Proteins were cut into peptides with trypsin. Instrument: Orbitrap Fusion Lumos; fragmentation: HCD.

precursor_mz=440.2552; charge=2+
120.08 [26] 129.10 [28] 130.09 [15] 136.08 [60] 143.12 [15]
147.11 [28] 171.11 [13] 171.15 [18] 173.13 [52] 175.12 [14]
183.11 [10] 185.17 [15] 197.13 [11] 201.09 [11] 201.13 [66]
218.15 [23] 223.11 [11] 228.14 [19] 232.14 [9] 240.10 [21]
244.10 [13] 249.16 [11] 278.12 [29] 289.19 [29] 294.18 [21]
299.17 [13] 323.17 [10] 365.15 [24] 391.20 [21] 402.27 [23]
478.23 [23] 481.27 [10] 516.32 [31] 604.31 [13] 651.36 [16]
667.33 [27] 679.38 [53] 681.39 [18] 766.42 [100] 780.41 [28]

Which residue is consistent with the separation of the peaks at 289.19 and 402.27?
Taking the difference yields 113.08, in agreement with leucine or isoleucine (L/I), residue mass 113.08.

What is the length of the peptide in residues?
Its length is 8 residues.

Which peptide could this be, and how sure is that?
- LSYNLAAK: very strong

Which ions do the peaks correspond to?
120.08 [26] [?] 129.10 [28] [y1-H2O] 130.09 [15] [y1-NH3] 136.08 [60] [immonium Y] 143.12 [15] [?]
147.11 [28] [y1] 171.11 [13] [?] 171.15 [18] [?] 173.13 [52] [a2] 175.12 [14] [?]
183.11 [10] [b2-H2O] 185.17 [15] [?] 197.13 [11] [?] 201.09 [11] [?] 201.13 [66] [b2]
218.15 [23] [y2] 223.11 [11] [?] 228.14 [19] [NL internal] 232.14 [9] [?] 240.10 [21] [?]
244.10 [13] [?] 249.16 [11] [?] 278.12 [29] [YN internal] 289.19 [29] [y3] 294.18 [21] [?]
299.17 [13] [NLA internal] 323.17 [10] [?] 365.15 [24] [SYN internal] 391.20 [21] [YNL internal] 402.27 [23] [y4]
478.23 [23] [b4] 481.27 [10] [?] 516.32 [31] [y5] 604.31 [13] [?] 651.36 [16] [?]
667.33 [27] [?] 679.38 [53] [y6] 681.39 [18] [?] 766.42 [100] [y7] 780.41 [28] [?]

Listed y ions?
y1, y2, y3, y4, y5, y6 and y7.

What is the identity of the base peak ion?
The identity of the m/z 766.42 peak is y7: the last 7 residues (SYNLAAK), charge 1+.

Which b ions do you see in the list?
b2 and b4.

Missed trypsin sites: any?
No missed cleavages.